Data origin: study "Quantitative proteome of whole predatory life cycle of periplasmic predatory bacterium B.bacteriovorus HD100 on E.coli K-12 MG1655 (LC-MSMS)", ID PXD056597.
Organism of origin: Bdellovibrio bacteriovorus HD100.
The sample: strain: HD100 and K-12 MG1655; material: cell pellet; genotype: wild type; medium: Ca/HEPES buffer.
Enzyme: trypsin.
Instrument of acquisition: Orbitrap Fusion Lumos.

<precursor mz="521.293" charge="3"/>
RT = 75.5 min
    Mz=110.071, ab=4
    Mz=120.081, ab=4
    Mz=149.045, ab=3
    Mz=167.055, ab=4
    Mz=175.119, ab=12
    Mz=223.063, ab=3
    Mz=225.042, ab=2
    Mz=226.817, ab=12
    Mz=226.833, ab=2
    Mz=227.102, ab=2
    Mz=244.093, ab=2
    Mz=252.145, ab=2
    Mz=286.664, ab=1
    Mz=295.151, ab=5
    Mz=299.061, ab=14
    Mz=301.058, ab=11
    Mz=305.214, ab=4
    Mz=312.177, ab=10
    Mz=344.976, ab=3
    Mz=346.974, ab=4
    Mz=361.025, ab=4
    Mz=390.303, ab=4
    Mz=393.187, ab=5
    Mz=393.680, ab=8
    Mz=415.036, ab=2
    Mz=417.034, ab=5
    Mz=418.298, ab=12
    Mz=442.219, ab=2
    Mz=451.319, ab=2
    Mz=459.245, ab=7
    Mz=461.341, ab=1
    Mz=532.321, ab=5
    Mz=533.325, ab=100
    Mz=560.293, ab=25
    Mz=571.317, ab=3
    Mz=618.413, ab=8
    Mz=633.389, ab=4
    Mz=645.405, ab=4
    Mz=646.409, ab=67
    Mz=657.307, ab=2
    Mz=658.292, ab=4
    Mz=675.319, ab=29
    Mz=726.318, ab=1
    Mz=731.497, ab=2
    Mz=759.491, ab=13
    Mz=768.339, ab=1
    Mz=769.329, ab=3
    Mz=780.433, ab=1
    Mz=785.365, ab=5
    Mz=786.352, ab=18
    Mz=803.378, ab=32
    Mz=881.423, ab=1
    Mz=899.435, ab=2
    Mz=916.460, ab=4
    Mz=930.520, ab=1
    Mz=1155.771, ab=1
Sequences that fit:
  [TMTpro]-IDLLQDTFHR (99%)
Theoretical neutral mass: 1560.8585 Da
Backbone bonds with an ion: 9 of 9
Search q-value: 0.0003
Organism: Bdellovibrio bacteriovorus
Peak labels:
* 110.071 = imm H
* 120.081 = imm F
* 175.119 = y1
* 244.093 = internal-QD
* 295.151 = y2-NH3
* 305.214 = tag ion
* 312.177 = y2
* 390.303 = a1
* 393.187 = y6-H2O++
* 393.680 = y6-NH3++
* 418.298 = b1
* 442.219 = y3-NH3
* 459.245 = y3
* 533.325 = b2
* 560.293 = y4
* 618.413 = a3
* 646.409 = b3
* 657.307 = y5-H2O
* 658.292 = y5-NH3
* 675.319 = y5
* 731.497 = a4
* 759.491 = b4
* 785.365 = y6-H2O
* 786.352 = y6-NH3
* 803.378 = y6
* 899.435 = y7-NH3
* 916.460 = y7